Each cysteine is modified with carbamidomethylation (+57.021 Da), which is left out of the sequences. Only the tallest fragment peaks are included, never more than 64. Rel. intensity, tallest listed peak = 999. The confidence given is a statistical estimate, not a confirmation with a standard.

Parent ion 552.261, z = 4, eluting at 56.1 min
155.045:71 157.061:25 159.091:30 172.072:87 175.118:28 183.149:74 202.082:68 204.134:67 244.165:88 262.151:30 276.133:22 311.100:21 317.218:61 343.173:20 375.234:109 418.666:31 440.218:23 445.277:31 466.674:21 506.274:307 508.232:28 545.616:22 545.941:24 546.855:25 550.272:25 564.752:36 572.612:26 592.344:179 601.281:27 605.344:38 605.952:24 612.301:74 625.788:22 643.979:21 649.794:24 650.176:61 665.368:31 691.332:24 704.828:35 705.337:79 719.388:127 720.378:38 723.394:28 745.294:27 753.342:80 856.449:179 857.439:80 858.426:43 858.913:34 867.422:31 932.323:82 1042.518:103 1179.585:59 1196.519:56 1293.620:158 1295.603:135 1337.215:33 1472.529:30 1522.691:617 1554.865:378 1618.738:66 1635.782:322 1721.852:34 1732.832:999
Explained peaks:
y1 +R 175.118
y2 +S 262.151
y3 +I 375.234
y4 +M 506.274
y5 +V 605.344
y6 +N 719.388
y7 +H 856.449
y8 +W 1042.518
y9 +H 1179.585
y10 +N 1293.620
y11++ +D 704.828
y12 +N 1522.691
y12+++ 508.232
y13 +L 1635.782
y14 +P 1732.832
b2 +GN 172.072
y12-NH3++ 753.342
y13-NH3 1618.738
b2-NH3 155.045
internal-NS 202.082
imm W 159.091
Peptide call: GNSNTPLNDNHWHNVMISR
Assignment confidence: secure
Other candidates: none found
Modified residues: none; Elemental formula: C92H140N32O30S; Monoisotopic mass: 2205.0134 Da; Share of listed intensity explained: 61%; Bonds covered: 15 of 18

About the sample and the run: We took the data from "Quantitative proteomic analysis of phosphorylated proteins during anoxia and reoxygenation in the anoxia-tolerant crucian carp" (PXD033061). The analysed material came from Carassius carassius. Protease: trypsin. Acquisition was done on Q Exactive.